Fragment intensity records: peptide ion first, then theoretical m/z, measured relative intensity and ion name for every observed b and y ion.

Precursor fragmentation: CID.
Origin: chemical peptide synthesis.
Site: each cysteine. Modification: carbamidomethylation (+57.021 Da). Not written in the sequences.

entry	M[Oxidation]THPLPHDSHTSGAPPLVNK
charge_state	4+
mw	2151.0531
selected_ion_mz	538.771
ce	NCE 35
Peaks
249.090 | 5.2 = b2; 261.156 | 3.4 = y2; 285.684 | 5.2 = y5 2+; 334.211 | 100.0 = y6 2+; 360.224 | 3.4 = y3; 369.729 | 5.2 = y7 2+; 374.208 | 1.7 = y11 3+; 386.149 | 5.2 = b3; 403.219 | 1.7 = y12 3+; 415.703 | 8.6 = b7 2+
424.193 | 13.8 = b11 3+; 441.756 | 8.6 = y9 2+; 453.203 | 20.7 = b12 3+; 472.210 | 41.4 = b13 3+; 473.308 | 12.1 = y4; 483.202 | 1.7 = b4; 492.280 | 6.9 = y10 2+; 495.889 | 96.5 = b14 3+; 516.732 | 13.8 = b9 2+; 519.599 | 17.2 = y15 3+
528.240 | 19.0 = b15 3+; 570.361 | 44.8 = y5; 585.261 | 19.0 = b10 2+; 589.644 | 20.7 = y17 3+; 596.286 | 6.9 = b5; 604.325 | 5.2 = y12 2+; 635.785 | 19.0 = b11 2+; 661.839 | 6.9 = y13 2+; 667.414 | 65.5 = y6; 669.323 | 6.9 = b19 3+
679.301 | 1.7 = b12 2+; 693.339 | 1.7 = b6; 707.812 | 36.2 = b13 2+; 730.368 | 6.9 = y14 2+; 738.451 | 3.4 = y7; 743.331 | 77.6 = b14 2+; 778.894 | 8.6 = y15 2+; 795.472 | 17.2 = y8; 882.504 | 6.9 = y9; 883.963 | 3.4 = y17 2+
896.925 | 6.9 = b17 2+; 945.425 | 3.4 = b8
//

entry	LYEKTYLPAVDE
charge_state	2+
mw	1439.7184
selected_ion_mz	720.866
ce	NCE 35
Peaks
263.087 | 9.0 = y2; 277.155 | 2.0 = b2; 362.156 | 3.0 = y3; 406.197 | 2.0 = b3; 433.193 | 1.0 = y4; 504.774 | 1.0 = b8 2+; 530.246 | 86.0 = y5; 534.292 | 2.0 = b4; 540.292 | 4.0 = b9 2+; 582.793 | 2.0 = y10 2+
589.826 | 12.0 = b10 2+; 635.340 | 6.0 = b5; 643.330 | 15.0 = y6; 647.340 | 15.0 = b11 2+; 664.324 | 3.0 = y11 2+; 798.403 | 14.0 = b6; 806.393 | 3.0 = y7; 907.441 | 4.0 = y8; 911.487 | 100.0 = b7; 1008.540 | 3.0 = b8
1035.536 | 3.0 = y9; 1079.577 | 10.0 = b9; 1164.578 | 7.0 = y10; 1178.646 | 29.0 = b10; 1293.672 | 3.0 = b11
//

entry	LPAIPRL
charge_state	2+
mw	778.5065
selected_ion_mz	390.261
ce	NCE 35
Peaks
211.144 | 8.0 = b2; 282.181 | 7.0 = b3; 333.719 | 100.0 = y6 2+; 385.256 | 10.0 = y3; 498.340 | 5.0 = y4; 569.377 | 27.0 = y5; 666.430 | 5.0 = y6
//

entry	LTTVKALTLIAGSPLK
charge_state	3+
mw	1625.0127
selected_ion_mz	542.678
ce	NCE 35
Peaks
215.139 | 4.0 = b2; 286.674 | 2.0 = y6 2+; 343.216 | 14.0 = y7 2+; 357.250 | 3.0 = y3; 399.758 | 5.0 = y8 2+; 414.763 | 3.0 = b8 2+; 415.255 | 4.0 = b4; 444.282 | 10.0 = y4; 450.282 | 3.0 = y9 2+; 471.305 | 28.0 = b9 2+
501.303 | 100.0 = y5; 506.824 | 11.0 = y10 2+; 527.847 | 46.0 = b10 2+; 563.366 | 81.0 = b11 2+; 572.340 | 69.0 = y6; 591.876 | 9.0 = b12 2+; 606.390 | 1.0 = y12 2+; 614.387 | 3.0 = b6; 635.392 | 3.0 = b13 2+; 655.924 | 1.0 = y13 2+
683.919 | 1.0 = b14 2+; 685.424 | 22.0 = y7; 706.448 | 20.0 = y14 2+; 727.471 | 4.0 = b7; 740.461 | 9.0 = b15 2+; 756.972 | 4.0 = y15 2+; 798.508 | 2.0 = y8; 828.519 | 6.0 = b8; 941.603 | 26.0 = b9; 1012.640 | 7.0 = y10
1054.687 | 2.0 = b10
//

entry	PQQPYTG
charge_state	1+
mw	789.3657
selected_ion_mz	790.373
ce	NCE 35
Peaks
226.119 | 5.0 = b2; 340.150 | 4.0 = y3; 354.177 | 100.0 = b3; 437.203 | 22.0 = y4; 451.230 | 4.0 = b4; 565.262 | 39.0 = y5; 614.293 | 23.0 = b5; 693.320 | 1.0 = y6; 715.341 | 43.0 = b6
//

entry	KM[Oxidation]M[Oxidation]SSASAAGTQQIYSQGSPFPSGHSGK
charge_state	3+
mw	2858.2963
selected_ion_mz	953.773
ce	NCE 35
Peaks
428.225 | 4.5 = y4; 485.247 | 9.1 = y5; 528.228 | 9.1 = b11 2+; 529.257 | 9.1 = y11 2+; 592.258 | 9.1 = b12 2+; 593.286 | 9.1 = y12 2+; 656.287 | 9.1 = b13 2+; 668.274 | 9.1 = b6; 669.331 | 90.9 = y7; 712.829 | 9.1 = b14 2+
718.334 | 18.2 = y14 2+; 755.306 | 4.5 = b7; 774.876 | 9.1 = y15 2+; 794.361 | 9.1 = b15 2+; 816.400 | 9.1 = y8; 826.343 | 18.2 = b8; 837.877 | 9.1 = b16 2+; 838.905 | 13.6 = y16 2+; 897.380 | 27.3 = b9; 901.906 | 18.2 = b17 2+
902.934 | 13.6 = y17 2+; 913.453 | 100.0 = y9; 930.417 | 18.2 = b18 2+; 973.933 | 9.1 = b19 2+; 1000.485 | 27.3 = y10; 1017.487 | 18.2 = y20 2+; 1053.006 | 4.5 = y21 2+; 1055.450 | 18.2 = b11; 1057.506 | 63.6 = y11; 1095.993 | 4.5 = b21 2+
1096.522 | 36.4 = y22 2+; 1132.041 | 9.1 = y23 2+; 1175.557 | 9.1 = y24 2+; 1183.508 | 9.1 = b12; 1185.565 | 9.1 = y12; 1188.036 | 9.1 = b23 2+; 1272.597 | 36.4 = y13; 1285.076 | 9.1 = b25 2+; 1292.590 | 9.1 = y26 2+; 1311.567 | 9.1 = b13
1357.103 | 13.6 = b27 2+; 1366.108 | 27.3 = y27 2+; 1424.651 | 13.6 = b14; 1435.660 | 31.8 = y14; 1548.744 | 4.5 = y15; 1676.803 | 4.5 = y16
//

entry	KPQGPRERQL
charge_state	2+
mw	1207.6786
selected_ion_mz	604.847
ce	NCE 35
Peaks
226.155 | 16.0 = b2; 411.235 | 4.0 = b4; 416.262 | 48.0 = y3; 428.243 | 16.0 = y7 2+; 475.270 | 68.0 = b8 2+; 492.273 | 24.0 = y8 2+; 508.288 | 8.0 = b5; 539.299 | 100.0 = b9 2+; 540.799 | 72.0 = y9 2+; 545.304 | 16.0 = y4
664.389 | 12.0 = b6; 793.432 | 48.0 = b7; 855.480 | 28.0 = y7; 949.533 | 8.0 = b8
//

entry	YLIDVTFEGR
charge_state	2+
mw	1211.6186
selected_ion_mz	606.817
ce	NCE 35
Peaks
175.119 | 7.4 = y1; 232.140 | 13.2 = y2; 277.155 | 41.2 = b2; 354.687 | 2.9 = y6 2+; 361.183 | 29.4 = y3; 390.239 | 10.3 = b3; 412.201 | 4.4 = y7 2+; 468.743 | 22.1 = y8 2+; 505.266 | 16.2 = b4; 508.251 | 36.8 = y4
525.285 | 7.4 = y9 2+; 705.382 | 14.7 = b6; 708.367 | 27.9 = y6; 823.394 | 72.1 = y7; 852.450 | 19.1 = b7; 936.479 | 100.0 = y8; 981.493 | 13.2 = b8; 1038.514 | 4.4 = b9; 1049.563 | 2.9 = y9
//

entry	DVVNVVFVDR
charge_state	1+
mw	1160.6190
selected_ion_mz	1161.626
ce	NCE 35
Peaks
428.214 | 5.0 = b4; 527.282 | 11.0 = b5; 536.283 | 5.0 = y4; 626.351 | 4.0 = b6; 635.351 | 3.0 = y5; 734.420 | 7.0 = y6; 773.419 | 7.0 = b7; 848.462 | 4.0 = y7; 872.488 | 3.0 = b8; 947.531 | 4.0 = y8
1046.599 | 100.0 = y9
//

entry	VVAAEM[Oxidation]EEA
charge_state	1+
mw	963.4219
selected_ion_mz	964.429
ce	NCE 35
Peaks
348.140 | 3.0 = y3; 470.261 | 3.0 = b5; 495.176 | 15.0 = y4; 617.296 | 17.0 = b6; 624.218 | 7.0 = y5; 695.255 | 20.0 = y6; 746.339 | 59.0 = b7; 766.292 | 39.0 = y7; 875.382 | 100.0 = b8
//

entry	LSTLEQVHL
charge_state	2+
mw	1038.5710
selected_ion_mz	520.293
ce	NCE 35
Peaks
201.123 | 21.7 = b2; 269.161 | 21.7 = y2; 302.171 | 8.7 = b3; 368.229 | 21.7 = y3; 369.711 | 13.0 = y6 2+; 415.255 | 13.0 = b4; 420.235 | 56.5 = y7 2+; 454.745 | 43.5 = b8 2+; 463.751 | 17.4 = y8 2+; 496.288 | 34.8 = y4
544.298 | 8.7 = b5; 625.330 | 100.0 = y5; 672.356 | 8.7 = b6; 738.414 | 47.8 = y6; 771.425 | 17.4 = b7; 839.462 | 91.3 = y7; 908.484 | 8.7 = b8; 926.494 | 21.7 = y8
//